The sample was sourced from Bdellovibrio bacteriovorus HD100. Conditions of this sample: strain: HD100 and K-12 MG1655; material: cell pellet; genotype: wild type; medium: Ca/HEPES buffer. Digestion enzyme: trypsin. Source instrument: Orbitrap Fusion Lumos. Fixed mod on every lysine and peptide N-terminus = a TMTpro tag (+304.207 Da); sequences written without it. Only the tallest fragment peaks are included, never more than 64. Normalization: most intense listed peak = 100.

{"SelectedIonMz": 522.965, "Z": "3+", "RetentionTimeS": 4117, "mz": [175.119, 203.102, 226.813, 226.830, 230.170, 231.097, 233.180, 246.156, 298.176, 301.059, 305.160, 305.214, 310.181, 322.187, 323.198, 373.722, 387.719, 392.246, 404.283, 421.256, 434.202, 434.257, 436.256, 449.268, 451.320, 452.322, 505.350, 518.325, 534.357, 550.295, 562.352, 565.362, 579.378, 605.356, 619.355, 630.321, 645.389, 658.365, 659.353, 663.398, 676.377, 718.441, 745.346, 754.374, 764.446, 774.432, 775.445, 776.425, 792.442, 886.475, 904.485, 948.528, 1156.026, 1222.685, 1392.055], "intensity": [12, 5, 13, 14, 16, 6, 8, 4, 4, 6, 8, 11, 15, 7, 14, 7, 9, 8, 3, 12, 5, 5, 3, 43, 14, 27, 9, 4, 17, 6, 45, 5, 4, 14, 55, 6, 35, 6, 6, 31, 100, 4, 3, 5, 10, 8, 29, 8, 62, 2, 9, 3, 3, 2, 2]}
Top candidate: SGLTEVGPTVFR (firm, 99%)
Modifications: only the fixed ones; Elemental formula: C64[13C]7H116N16[15N]2O21; Calculated monoisotopic mass: 1565.8738 Da; Backbone bonds with an ion: 10 of 11; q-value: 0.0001; Source protein: Branched-chain amino acid transport system substrate-binding protein (livJ, Q6MGQ1); Species: Bdellovibrio bacteriovorus; Order not shown by the fragments: P8-T9
What each peak is: 676.377 y6 | 792.442 b5 | 619.355 y5 | 562.352 b3 | 449.268 b2 | 645.389 b4-H2O | 663.398 b4 | 775.445 y7 | 534.357 a3 | 310.181 y5++ | 421.256 y3 | 175.119 y1 | 305.214 cleaved tag | 764.446 a5 | 904.485 y8 | 305.160 y2-NH3 | 392.246 b1 | 774.432 b5-H2O | 322.187 y2 | 659.353 y6-NH3 | 658.365 y6-H2O | 231.097 internal-TE | 203.102 internal-TE-CO | 298.176 internal-PTV | 948.528 b7 | 886.475 y8-H2O